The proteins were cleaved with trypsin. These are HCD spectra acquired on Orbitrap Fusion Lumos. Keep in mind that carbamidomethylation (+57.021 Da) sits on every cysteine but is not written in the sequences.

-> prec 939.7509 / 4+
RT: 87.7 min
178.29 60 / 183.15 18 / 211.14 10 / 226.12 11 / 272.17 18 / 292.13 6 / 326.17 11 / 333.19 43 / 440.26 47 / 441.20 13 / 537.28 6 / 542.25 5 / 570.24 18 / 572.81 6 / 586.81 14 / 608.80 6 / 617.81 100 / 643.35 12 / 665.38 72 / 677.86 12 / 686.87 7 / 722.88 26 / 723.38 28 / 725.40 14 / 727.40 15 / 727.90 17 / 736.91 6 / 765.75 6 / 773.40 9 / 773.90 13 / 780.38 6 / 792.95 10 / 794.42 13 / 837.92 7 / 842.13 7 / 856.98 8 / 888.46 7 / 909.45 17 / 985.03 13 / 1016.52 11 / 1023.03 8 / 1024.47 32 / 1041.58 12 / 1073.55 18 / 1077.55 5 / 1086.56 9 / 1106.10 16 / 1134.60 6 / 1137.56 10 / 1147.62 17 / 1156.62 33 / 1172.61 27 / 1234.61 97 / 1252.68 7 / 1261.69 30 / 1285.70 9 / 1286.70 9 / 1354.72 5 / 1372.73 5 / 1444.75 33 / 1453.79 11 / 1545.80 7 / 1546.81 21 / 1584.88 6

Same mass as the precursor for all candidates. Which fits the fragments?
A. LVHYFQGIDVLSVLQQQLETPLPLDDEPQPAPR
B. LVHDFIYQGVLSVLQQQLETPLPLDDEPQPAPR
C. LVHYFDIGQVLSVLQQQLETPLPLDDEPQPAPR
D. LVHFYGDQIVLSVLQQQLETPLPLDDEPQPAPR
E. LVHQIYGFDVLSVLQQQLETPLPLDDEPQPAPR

Select B (LVHDFIYQGVLSVLQQQLETPLPLDDEPQPAPR).

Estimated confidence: 99%
Peak identities:
| m/z | ion |
|---|---|
| 617.81 | y11++ |
| 1234.61 | y11 |
| 665.38 | y6 |
| 440.26 | y4 |
| 333.19 | y6++ |
| 1444.75 | y13 |
| 1156.62 | b20++ |
| 1024.47 | y9 |
| 1261.69 | b22++ |
| 723.38 | y13++ isotope |
| 1172.61 | b10 |
| 722.88 | y13++ |
| 1073.55 | b9 |
| 272.17 | y2 |
| 183.15 | int PL-CO |
| 570.24 | int PLDDE |
| 909.45 | y8 |
| 727.90 | b13-H2O++ isotope |
| 1147.62 | b20-H2O++ |
| 1106.10 | b19++ |
| 727.40 | b13-H2O++ |
| 725.40 | b6 |
| 586.81 | b10++ |
| 773.90 | y14++ isotope |
| 794.42 | y7 |
| 985.03 | b17++ |
| 441.20 | int PLDD |
| 1041.58 | b18++ |
| 677.86 | b12-H2O++ |
| 643.35 | b11++ |
| 1016.52 | b8 |
| 1453.79 | b13-H2O |
| 326.17 | int PLD |
| 226.12 | int PQ |
| 211.14 | int PL |
| 1137.56 | y10 |
| 792.95 | b14++ |
| 773.40 | y14++ |
| 1086.56 | y19++ |
| 1286.70 | b11 isotope |
| 1285.70 | b11 |
| 856.98 | b15++ |
| 1545.80 | y14 |
| 837.92 | y15++ |
| 1252.68 | b22-H2O++ |
| 686.87 | b12++ |
| 888.46 | b7 |
| 292.13 | int YQ |
| 537.28 | b9++ |
| 1584.88 | b14 |
| 608.80 | y11-H2O++ |
| 1372.73 | b12 |
| 1077.55 | y19-H2O++ |
| 1354.72 | b12-H2O |